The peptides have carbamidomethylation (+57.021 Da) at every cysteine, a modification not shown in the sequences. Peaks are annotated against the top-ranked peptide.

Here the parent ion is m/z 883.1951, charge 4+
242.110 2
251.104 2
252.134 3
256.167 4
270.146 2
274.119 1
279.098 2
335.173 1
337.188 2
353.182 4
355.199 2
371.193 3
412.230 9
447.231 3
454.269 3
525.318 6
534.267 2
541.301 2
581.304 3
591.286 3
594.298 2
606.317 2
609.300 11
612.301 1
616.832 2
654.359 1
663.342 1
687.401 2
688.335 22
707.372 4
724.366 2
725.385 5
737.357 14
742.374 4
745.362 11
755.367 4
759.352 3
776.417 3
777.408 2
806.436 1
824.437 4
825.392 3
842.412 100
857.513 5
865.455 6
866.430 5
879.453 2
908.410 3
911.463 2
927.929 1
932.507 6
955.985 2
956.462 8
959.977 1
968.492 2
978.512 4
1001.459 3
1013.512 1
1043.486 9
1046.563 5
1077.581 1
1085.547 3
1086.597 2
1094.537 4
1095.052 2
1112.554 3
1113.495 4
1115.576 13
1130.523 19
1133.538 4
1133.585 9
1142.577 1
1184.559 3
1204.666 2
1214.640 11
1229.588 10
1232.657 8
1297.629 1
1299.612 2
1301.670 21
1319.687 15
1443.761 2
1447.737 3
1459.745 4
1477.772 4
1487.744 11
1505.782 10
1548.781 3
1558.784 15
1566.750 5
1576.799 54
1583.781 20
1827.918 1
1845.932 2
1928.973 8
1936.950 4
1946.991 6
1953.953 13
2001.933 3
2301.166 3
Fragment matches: 447.231 y4, 534.267 y5 +S, 591.286 y6 +G, 688.335 y7 +P, 745.362 y8 +G, 842.412 y9 +P, 956.462 y10 +N, 1043.486 y11 +S, 1130.523 y12 +S, 1229.588 y13 +V, 1583.781 y17, 1953.953 y21, 1299.612 y27++, 1566.750 y33++, 606.317 b5, 663.342 b6 +G, 776.417 b7 +L, 932.507 b9 +GV, 1046.563 b10 +N, 1133.585 b11 +S, 1232.657 b12 +V, 616.832 b12++, 1319.687 b13 +S, 1505.782 b14 +W, 1576.799 b15 +A, 1845.932 b18 +PAT, 1946.991 b19 +T, 1094.537 b22++ +PGS, 2301.166 b23 +I, 825.392 y9-NH3, 1113.495 y12-NH3, 1936.950 y21-NH3, 968.492 y21-H2O++, 1115.576 b11-H2O, 1214.640 b12-H2O, 1301.670 b13-H2O, 1487.744 b14-H2O, 1558.784 b15-H2O, 1827.918 b18-H2O, 1928.973 b19-H2O, 1013.512 b20-H2O++, 1085.547 b22-H2O++, 1142.577 b23-NH3++, 1204.666 a12, 1477.772 a14, 252.134 int. PGP, 270.146 int. PAT, 274.119 int. SW, 355.199 int. PGSI, 371.193 int. PATT, 454.269 int. PGSIV, 541.301 int. PGSIVS
Plausible peptides:
- IFHAHGLGVNSVSWAPATTPGSIVSSNPGPGSTGNR (99%)
Modified residues: none
Elemental formula: C154H237N47O49
Precursor error: +0.4 ppm
Matched intensity: 75%
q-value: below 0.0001
From protein: Protein transport protein SEC13 (SMACR_00646, A0A8S8ZSZ9)
Residues: 144-179

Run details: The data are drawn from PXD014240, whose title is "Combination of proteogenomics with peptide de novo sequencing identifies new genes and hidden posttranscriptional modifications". The sample was obtained from Sordaria macrospora. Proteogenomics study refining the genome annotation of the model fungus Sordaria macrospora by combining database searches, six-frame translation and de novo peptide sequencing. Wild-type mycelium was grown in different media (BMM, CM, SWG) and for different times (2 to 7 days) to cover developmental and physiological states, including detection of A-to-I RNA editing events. Experimental condition: strain: R19027 (wild type); genotype: wild type; genome: PRJNA391581; material: mycelium; time: 7 days; medium: BMM liquid medium; method: trypsin digestion, pH 8. Proteins were cut into peptides with trypsin.